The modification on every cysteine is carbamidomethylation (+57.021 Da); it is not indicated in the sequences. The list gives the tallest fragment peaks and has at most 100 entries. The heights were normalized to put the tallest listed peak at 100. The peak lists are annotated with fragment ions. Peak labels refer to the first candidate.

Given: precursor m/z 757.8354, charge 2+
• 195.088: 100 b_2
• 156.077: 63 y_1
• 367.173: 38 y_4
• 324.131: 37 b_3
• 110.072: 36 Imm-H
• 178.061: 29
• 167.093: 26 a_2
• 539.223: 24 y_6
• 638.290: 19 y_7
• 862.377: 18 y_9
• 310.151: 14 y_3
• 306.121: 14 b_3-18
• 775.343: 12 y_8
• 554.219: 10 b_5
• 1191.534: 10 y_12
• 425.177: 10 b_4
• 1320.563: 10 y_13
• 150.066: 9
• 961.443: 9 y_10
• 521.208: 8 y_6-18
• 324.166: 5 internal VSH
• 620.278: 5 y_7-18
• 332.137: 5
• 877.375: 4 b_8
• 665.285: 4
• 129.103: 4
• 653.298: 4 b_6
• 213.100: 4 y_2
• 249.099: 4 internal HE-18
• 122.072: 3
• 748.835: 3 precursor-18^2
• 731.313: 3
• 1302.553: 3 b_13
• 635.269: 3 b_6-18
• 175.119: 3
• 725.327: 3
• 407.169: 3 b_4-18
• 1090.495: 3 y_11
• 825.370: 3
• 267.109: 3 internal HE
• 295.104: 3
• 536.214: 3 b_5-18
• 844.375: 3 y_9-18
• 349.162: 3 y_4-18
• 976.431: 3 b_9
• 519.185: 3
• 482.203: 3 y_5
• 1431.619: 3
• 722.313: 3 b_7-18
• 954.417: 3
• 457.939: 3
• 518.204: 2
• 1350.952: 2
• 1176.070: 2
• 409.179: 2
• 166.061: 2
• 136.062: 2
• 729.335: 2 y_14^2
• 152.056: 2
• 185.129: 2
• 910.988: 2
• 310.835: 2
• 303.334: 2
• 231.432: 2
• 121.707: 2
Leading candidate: GHETEVSHVGDGPGH
Match confidence: 0.99
Modified residues: none; Molecular formula: C62H91N21O24; Calculated mass: 1513.6546 Da; Intensity explained: 83%; Cleavages seen: 14 of 14; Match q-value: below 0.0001; Organism: Neurospora crassa; Precursor neutral mass: 1513.656 Da; Order not fixed by the main ion series: none

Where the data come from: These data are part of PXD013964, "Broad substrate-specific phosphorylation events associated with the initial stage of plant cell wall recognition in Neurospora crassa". Material from Neurospora crassa was analysed. Protease: trypsin. The peptides were measured on Q Exactive.